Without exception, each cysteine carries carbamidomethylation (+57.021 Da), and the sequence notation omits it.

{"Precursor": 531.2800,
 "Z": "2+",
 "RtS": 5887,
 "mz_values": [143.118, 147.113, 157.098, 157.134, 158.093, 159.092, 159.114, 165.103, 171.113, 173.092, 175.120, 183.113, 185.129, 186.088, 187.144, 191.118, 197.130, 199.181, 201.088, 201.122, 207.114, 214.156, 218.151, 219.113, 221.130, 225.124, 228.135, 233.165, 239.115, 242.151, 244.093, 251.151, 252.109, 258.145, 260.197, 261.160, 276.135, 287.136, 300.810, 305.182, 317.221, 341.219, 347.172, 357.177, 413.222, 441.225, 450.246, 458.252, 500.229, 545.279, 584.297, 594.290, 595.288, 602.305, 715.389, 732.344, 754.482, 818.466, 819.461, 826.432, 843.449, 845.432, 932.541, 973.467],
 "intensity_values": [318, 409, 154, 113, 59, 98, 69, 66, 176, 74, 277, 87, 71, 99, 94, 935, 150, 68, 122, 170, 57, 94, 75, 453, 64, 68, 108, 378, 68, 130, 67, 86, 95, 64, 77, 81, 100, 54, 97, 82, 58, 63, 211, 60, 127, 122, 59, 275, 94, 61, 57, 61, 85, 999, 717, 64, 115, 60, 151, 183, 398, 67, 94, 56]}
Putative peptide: AFQLGSPWR
Reliability: uncertain
Also possible: AFQIGSPWR - uncertain
Mass alone cannot separate the I and L versions.
What each peak is (first sequence):
- internal LG-CO, 143.118
- y1-NH3, 158.093
- W immonium, 159.092
- internal LG, 171.113
- y1, 175.120
- a2, 191.118
- internal QL-CO, 214.156
- b2, 219.113
- internal QL, 242.151
- internal LGS, 258.145
- internal FQ, 276.135
- b3, 347.172
- y7-H2O++, 413.222
- y3-NH3, 441.225
- y3, 458.252
- y4, 545.279
- y5-H2O, 584.297
- y5, 602.305
- y6, 715.389
- y7, 843.449

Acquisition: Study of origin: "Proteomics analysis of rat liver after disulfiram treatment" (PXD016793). The sample derives from Rattus norvegicus. Recorded for this sample: strain: Sprague-Dawley; material: liver; treatment: none (standard diet alone); dose: 0 mg/kg body weight; medium: standard diet; time: 12 weeks. Digestion of the proteins employed trypsin. MS/MS on Q Exactive, fragmentation by HCD.